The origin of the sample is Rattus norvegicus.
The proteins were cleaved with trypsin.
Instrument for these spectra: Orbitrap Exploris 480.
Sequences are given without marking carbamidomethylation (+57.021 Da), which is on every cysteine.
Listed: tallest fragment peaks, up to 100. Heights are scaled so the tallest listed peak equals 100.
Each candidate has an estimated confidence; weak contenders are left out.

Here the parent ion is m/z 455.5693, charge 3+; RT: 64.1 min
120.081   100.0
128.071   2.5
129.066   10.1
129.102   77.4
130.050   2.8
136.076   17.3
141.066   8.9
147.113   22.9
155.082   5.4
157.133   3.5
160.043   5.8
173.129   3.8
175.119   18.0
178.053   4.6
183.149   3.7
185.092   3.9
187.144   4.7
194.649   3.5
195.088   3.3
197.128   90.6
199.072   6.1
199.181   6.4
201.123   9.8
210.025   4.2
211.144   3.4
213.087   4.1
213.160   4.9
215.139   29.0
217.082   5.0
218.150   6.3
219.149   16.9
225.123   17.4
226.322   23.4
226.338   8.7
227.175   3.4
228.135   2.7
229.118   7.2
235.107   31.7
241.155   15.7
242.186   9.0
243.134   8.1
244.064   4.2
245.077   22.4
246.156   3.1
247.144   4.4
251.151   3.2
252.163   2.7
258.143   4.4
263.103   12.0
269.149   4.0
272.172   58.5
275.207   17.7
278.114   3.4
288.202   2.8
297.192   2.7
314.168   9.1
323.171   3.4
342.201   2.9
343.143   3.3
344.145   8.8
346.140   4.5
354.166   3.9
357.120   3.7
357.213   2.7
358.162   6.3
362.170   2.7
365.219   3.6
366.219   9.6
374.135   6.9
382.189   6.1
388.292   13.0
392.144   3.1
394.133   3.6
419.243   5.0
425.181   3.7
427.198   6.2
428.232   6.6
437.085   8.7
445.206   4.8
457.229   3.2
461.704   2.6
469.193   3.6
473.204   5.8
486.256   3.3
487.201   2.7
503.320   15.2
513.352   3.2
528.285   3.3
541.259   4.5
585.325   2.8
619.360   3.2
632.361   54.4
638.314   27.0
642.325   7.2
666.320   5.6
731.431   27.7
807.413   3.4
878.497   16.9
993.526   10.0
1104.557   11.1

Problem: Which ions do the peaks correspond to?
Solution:
120.081: immonium F
129.102: y1-H2O
147.113: y1
194.649: y3 2+
215.139: a2
225.123: b2-H2O
243.134: b2
252.163: y4 2+
275.207: y2
344.145: int VED
354.166: b3-H2O
357.213: y6-H2O 2+
358.162: int LED
362.170: int DFV
366.219: y6 2+
374.135: int EDF-H2O
388.292: y3
392.144: int EDF
457.229: int VEDL
469.193: b4-H2O
486.256: int EDLK
487.201: b4
503.320: y4
632.361: y5
731.431: y6
878.497: y7
993.526: y8
1104.557: y9-H2O

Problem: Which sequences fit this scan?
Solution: ELEDFVEDLKK (very strong, 99%)

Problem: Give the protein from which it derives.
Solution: Enhancer trap locus 4 (Etl4, A0A8I6GEH8), residues 779 to 789 (other genes whose proteins hold it: 1).

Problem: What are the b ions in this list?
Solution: b2 and b4.

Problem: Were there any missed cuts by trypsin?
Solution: The number of missed sites is 1: after K10.